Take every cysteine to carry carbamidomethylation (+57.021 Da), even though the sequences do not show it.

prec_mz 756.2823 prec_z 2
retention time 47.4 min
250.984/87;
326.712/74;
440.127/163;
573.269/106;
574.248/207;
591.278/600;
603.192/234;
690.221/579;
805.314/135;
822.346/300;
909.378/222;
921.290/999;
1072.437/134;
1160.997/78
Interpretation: FTENVCASYCM[Oxidation]N - 90%
Modified residues: oxidation on M11; Error: -1.7 ppm; Share of listed intensity explained: 94%; Backbone bonds with an ion: 4 of 11; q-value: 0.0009; Protein match: Merozoite surface protein MSA180 (PF3D7_1014100, Q8IJQ4); Location: 564-575; Species: Plasmodium falciparum; Measured neutral mass: 1510.550 Da; Order not shown by the fragments: F1-V5, C6-A7, C10-N12
Peak assignments: {"440.127": "y3", "603.192": "y4", "690.221": "y5", "921.290": "y7", "591.278": "b5", "822.346": "b7", "909.378": "b8", "1072.437": "b9", "573.269": "b5-H2O", "574.248": "b5-NH3", "805.314": "b7-NH3"}

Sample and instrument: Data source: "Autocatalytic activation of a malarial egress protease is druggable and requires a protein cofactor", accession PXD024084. The sample was obtained from Plasmodium falciparum 3D7. Recorded for this sample: material: schizonts (in human erythrocytes); extract: anti-HA immunoprecipitate, SDS-PAGE gel band; fraction: gel band J. Digested with trypsin. Tandem mass spectra were obtained on Orbitrap Fusion Lumos by means of CID fragmentation.